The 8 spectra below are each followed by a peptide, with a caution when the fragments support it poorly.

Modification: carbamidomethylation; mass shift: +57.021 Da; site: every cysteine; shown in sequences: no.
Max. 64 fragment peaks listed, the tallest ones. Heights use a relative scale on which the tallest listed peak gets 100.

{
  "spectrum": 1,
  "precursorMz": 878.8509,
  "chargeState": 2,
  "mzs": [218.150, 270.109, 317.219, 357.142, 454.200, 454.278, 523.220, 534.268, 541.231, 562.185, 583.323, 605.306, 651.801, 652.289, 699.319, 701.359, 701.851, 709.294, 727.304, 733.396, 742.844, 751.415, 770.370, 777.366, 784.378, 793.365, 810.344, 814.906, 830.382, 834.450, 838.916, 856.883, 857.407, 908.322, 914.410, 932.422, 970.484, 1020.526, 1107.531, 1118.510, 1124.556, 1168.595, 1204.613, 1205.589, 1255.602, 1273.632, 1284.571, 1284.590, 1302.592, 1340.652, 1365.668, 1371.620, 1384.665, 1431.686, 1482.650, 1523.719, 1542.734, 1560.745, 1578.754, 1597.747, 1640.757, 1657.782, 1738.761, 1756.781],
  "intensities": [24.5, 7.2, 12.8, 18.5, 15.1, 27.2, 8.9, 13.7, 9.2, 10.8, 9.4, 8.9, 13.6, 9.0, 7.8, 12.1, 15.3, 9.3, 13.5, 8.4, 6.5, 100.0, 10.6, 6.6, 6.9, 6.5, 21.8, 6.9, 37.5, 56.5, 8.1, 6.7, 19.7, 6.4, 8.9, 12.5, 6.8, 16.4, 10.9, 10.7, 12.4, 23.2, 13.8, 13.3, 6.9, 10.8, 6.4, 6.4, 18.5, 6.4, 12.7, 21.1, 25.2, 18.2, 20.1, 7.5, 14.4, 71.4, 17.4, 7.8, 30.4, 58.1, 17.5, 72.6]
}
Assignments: {"y2": 218.15, "y3": 317.22, "y4": 454.28, "y5": 583.32, "y7": 751.42, "y8": 932.42, "y9": 1118.51, "y11": 1302.59, "y11^2": 651.80, "y7-18": 733.40, "y8-98": 834.45, "y8-18": 914.41, "y9-98": 1020.53, "y11-98": 1204.61, "y11-18": 1284.57, "y12-98": 1371.62, "b3-18": 270.11, "b4-98": 357.14, "b5-98": 454.20, "b6-98": 541.23, "b7-98": 727.30, "b8-98": 908.32, "internal PAEHV": 534.27, "internal PAEHVA": 605.31}
Match: SAES(ph)PSWT(ph)PAEHVAK
Confidence in the match: strong
Next best: S(ph)AESPSWT(ph)PAEHVAK (very weak)
Precursor mass error: -1.9 ppm
Share of listed intensity explained: 40%

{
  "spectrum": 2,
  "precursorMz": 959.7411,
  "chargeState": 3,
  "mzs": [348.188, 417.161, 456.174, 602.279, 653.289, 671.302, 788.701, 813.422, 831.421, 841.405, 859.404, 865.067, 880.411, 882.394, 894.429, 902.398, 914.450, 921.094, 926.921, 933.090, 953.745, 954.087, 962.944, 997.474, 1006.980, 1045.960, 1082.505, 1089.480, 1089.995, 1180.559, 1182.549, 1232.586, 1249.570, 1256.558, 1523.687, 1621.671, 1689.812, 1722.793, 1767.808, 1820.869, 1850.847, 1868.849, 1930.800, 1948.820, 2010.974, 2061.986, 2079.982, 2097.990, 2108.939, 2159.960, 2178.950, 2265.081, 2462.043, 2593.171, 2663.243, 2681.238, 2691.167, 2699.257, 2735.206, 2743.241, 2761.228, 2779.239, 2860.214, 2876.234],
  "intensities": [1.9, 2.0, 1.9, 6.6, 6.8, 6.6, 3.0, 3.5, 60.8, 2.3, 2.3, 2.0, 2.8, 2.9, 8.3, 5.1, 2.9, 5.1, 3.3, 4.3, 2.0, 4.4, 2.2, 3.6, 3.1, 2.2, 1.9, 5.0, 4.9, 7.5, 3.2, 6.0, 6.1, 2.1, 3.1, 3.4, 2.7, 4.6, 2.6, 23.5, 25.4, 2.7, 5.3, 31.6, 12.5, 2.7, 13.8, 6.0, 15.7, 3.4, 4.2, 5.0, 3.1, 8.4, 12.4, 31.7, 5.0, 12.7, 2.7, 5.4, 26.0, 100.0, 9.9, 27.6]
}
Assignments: {"y4": 348.19, "y9": 831.42, "y12": 1256.56, "y18^2": 962.94, "y20": 2108.94, "y25": 2691.17, "b4": 417.16, "b6": 602.28, "b15": 1621.67, "y9-18": 813.42, "y10-98": 914.45, "y17-98": 1689.81, "y20-98": 2010.97, "y20-18^2": 1045.96, "y21-98^2": 1089.48, "y25-98": 2593.17, "b5-18": 456.17, "b7-98": 671.30, "b15-98": 1523.69, "b17-98": 1767.81, "b18-98": 1948.82, "precursor-18^3": 953.75, "precursor-18^3 isotope": 954.09}
Match: ADTEGKS(ph)PSHSSSNRPFT(ph)PPTSTGGSK
Confidence in the match: moderate
Next best: ADTEGKSPS(ph)HSSSNRPFT(ph)PPTSTGGSK (very weak)

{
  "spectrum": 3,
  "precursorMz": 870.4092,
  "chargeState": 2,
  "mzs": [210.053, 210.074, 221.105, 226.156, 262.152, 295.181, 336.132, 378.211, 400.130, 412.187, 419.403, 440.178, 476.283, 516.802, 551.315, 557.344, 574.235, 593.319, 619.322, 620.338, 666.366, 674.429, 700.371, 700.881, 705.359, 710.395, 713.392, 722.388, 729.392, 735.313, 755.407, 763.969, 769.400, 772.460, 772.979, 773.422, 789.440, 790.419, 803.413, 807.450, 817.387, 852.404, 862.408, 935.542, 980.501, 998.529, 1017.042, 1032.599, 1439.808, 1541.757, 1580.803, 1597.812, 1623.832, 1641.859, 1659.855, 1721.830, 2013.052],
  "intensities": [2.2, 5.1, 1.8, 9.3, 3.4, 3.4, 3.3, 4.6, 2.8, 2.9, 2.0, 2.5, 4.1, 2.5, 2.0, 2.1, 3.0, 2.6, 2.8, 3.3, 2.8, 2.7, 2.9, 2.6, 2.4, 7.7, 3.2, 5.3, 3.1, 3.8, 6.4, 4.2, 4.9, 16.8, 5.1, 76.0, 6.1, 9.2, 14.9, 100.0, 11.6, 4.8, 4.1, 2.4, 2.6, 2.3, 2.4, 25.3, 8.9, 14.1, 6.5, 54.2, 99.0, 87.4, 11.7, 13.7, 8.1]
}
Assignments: {"y2": 262.15, "y4": 476.28, "y6": 710.40, "y7": 807.45, "y8": 935.54, "y9": 1032.60, "y9^2": 516.80, "y14": 1541.76, "b5": 440.18, "y7-18": 789.44, "y7-17": 790.42, "y10-98^2": 551.32, "y14-98^2": 722.39}
Match: (pyro)-QSPGSTS(ph)PKPPHTLSR
Confidence in the match: very strong
Precursor mass error: -0.1 ppm
Share of listed intensity explained: 26%

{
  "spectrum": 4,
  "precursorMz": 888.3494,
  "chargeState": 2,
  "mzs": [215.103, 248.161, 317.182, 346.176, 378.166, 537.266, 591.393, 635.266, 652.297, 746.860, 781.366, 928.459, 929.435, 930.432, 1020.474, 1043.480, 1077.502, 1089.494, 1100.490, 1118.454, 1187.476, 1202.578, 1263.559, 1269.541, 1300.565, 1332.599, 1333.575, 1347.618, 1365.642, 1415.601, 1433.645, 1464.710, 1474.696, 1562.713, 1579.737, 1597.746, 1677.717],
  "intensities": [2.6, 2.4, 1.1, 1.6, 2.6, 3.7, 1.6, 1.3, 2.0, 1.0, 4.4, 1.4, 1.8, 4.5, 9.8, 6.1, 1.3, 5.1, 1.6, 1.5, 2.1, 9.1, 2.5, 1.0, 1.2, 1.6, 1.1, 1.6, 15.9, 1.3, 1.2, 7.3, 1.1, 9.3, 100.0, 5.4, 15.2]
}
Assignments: {"y2": 248.16, "y9": 1118.45, "b2": 215.10, "b3": 378.17, "y3-98": 317.18, "y5-98": 537.27, "y6-98": 652.30, "y9-98": 1020.47, "y10-98": 1187.48, "y11-98": 1300.57, "y13-98": 1562.71, "b8-98": 928.46, "b9-98": 1043.48, "b10-98": 1100.49, "b11-98": 1263.56}
Match: DVYLS(ph)PRDDGYS(ph)TK
Confidence in the match: strong
Next best: DVYLS(ph)PRDDGYST(ph)K (very weak)
Precursor mass error: -0.6 ppm
Share of listed intensity explained: 21%

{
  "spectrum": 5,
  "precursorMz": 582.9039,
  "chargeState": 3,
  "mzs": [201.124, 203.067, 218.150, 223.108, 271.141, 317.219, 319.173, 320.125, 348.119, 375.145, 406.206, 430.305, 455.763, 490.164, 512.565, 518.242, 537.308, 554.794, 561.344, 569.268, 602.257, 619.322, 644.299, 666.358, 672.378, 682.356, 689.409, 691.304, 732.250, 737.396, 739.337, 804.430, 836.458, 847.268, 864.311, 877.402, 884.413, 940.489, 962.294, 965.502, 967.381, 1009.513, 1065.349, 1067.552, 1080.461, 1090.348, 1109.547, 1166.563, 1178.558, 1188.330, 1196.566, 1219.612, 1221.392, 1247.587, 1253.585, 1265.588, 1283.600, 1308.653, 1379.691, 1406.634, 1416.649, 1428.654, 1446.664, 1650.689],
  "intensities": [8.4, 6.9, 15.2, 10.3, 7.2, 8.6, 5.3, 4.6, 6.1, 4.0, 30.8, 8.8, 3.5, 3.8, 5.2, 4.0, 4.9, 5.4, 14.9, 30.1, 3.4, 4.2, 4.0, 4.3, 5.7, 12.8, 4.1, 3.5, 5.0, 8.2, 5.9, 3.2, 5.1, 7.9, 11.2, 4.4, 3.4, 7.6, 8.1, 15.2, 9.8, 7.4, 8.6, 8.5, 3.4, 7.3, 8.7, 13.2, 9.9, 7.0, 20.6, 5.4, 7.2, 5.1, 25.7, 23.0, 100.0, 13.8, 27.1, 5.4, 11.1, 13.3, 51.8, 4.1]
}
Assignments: {"y3": 319.17, "y4": 406.21, "y5": 569.27, "y6": 682.36, "y8": 884.41, "b2": 203.07, "b9": 1065.35, "y10-98": 1109.55, "y11-98": 1196.57, "y12-98": 1283.60, "y13-98": 1446.66, "b3-18": 348.12, "b9-98": 967.38, "b10-98": 1080.46}
Match: DSYSSS(ph)RSDLYSSGR
Confidence in the match: weak
Next best: DSYSS(ph)SRSDLYSSGR (very weak); DSYS(ph)SSRSDLYSSGR (very weak)

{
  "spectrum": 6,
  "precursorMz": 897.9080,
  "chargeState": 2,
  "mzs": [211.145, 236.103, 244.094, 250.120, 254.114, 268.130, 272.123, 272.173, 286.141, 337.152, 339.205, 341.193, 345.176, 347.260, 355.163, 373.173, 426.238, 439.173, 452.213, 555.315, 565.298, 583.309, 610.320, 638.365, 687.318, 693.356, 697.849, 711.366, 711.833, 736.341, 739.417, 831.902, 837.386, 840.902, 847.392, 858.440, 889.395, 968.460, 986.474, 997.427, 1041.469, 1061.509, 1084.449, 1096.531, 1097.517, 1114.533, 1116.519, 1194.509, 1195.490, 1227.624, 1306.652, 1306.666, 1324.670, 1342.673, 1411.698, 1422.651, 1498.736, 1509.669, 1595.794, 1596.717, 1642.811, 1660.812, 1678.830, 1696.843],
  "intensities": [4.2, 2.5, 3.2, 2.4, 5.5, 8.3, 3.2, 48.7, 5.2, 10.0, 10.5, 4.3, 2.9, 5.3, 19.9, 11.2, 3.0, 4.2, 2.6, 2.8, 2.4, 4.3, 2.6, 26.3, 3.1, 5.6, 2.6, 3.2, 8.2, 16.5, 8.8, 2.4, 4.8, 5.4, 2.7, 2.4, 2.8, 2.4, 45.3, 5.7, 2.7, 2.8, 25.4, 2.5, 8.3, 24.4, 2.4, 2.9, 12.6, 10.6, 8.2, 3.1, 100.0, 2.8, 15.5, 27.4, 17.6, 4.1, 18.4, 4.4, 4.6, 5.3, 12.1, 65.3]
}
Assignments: {"y2": 272.17, "y3": 439.17, "y6": 736.34, "y7": 837.39, "y8": 997.43, "y9": 1084.45, "y12": 1422.65, "y12^2": 711.83, "y13": 1509.67, "y14": 1596.72, "y15^2": 847.39, "b3": 286.14, "b4": 373.17, "b6": 583.31, "b7": 711.37, "y3-98": 341.19, "y6-98": 638.37, "y7-98": 739.42, "y9-98": 986.47, "y10-98": 1114.53, "y10-18": 1194.51, "y10-17": 1195.49, "y11-98": 1227.62, "y12-98": 1324.67, "y13-98": 1411.70, "y14-98": 1498.74, "y15-98": 1595.79, "b3-18": 268.13, "b4-18": 355.16, "b5-18": 452.21, "b6-18": 565.30, "b7-18": 693.36, "b10-18": 1041.47, "a4": 345.18, "a6": 555.32, "precursor-17^2": 889.40, "internal PL": 211.15, "internal PSS-18": 254.11, "internal PSS": 272.12, "internal PLQ": 339.21, "internal SPLQ": 426.24, "internal PSSPLQ": 610.32, "internal PLQSCT": 687.32}
Match: TPSSPLQSCTPSLS(ph)PR
Confidence in the match: very strong
Precursor mass error: -0.3 ppm
Share of listed intensity explained: 78%

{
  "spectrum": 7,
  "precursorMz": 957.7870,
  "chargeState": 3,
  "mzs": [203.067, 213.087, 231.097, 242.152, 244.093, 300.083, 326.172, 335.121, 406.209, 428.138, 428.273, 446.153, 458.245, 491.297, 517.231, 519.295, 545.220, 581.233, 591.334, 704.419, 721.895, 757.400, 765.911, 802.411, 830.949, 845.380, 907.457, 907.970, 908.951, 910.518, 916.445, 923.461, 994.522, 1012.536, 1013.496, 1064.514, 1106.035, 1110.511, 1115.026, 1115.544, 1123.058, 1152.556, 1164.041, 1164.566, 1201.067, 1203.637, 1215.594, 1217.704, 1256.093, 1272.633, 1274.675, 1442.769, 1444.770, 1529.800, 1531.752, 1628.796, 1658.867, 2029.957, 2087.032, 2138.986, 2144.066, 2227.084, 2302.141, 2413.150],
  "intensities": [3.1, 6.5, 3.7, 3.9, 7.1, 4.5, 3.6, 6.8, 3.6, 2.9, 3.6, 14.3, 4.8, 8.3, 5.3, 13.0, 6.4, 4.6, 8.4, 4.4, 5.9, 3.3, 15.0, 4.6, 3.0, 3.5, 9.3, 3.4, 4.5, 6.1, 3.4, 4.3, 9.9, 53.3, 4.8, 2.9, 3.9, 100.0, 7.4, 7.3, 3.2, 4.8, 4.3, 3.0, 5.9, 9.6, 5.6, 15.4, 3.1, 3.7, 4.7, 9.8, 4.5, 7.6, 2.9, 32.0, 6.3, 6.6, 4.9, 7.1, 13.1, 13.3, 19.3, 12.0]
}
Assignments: {"y3": 428.27, "y6": 845.38, "y9": 1110.51, "y14": 1531.75, "y15": 1628.80, "b2": 231.10, "y8-98^2": 458.25, "y9-98": 1012.54, "y15-98^2": 765.91, "y20-98": 2087.03, "y21-98": 2144.07, "y22-98^2": 1123.06, "y23-98": 2302.14, "y24-98^2": 1215.59, "y24-17^2": 1256.09, "b2-18": 213.09, "b3-18": 326.17, "internal IQ": 242.15, "internal PPGPG": 406.21, "internal PPGPGI": 519.30}
Match: ETIQGTGSWGPEPPGPGIPPAYSS(ph)PRR
Confidence in the match: moderate
Next best: ETIQGTGSWGPEPPGPGIPPAYS(ph)SPRR (very weak)

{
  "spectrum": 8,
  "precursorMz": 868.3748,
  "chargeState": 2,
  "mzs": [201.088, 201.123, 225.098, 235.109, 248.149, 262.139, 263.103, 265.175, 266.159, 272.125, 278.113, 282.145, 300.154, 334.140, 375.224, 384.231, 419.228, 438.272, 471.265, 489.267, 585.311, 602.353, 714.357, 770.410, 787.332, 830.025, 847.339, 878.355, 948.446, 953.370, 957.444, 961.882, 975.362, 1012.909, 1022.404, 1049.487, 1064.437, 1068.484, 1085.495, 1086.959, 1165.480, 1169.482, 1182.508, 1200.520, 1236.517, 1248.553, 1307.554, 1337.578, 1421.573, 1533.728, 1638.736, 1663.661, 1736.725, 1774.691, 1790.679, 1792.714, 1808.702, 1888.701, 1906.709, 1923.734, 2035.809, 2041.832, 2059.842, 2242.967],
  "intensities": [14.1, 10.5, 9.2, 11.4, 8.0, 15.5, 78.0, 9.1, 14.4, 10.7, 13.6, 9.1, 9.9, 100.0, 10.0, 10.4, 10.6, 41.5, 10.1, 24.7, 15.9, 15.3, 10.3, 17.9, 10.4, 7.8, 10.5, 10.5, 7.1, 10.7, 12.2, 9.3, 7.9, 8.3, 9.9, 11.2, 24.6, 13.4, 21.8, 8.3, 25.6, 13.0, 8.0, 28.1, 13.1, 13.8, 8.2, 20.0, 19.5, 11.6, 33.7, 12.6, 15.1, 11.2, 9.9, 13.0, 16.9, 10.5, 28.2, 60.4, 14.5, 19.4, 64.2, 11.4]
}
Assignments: {"y4": 438.27, "y10": 1064.44, "y11": 1165.48, "y12": 1236.52, "y13": 1307.55, "b3": 300.15, "b3-18": 282.15, "a2": 201.12}
Match: EVAEAATGEDASS(ph)PPPK
Confidence in the match: moderate
Next best: EVAEAATGEDAS(ph)SPPPK (very weak)

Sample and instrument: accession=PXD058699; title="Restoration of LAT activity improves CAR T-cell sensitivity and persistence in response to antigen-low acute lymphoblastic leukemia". Organism(s): Homo sapiens. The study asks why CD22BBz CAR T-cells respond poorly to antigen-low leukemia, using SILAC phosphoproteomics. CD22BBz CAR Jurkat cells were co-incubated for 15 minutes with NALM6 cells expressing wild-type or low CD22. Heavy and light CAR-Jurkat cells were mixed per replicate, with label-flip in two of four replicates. Digested with trypsin. Measured on Q Exactive HF-X. Where isotope peaks gave a fragment's charge, it was converted to its singly charged m/z.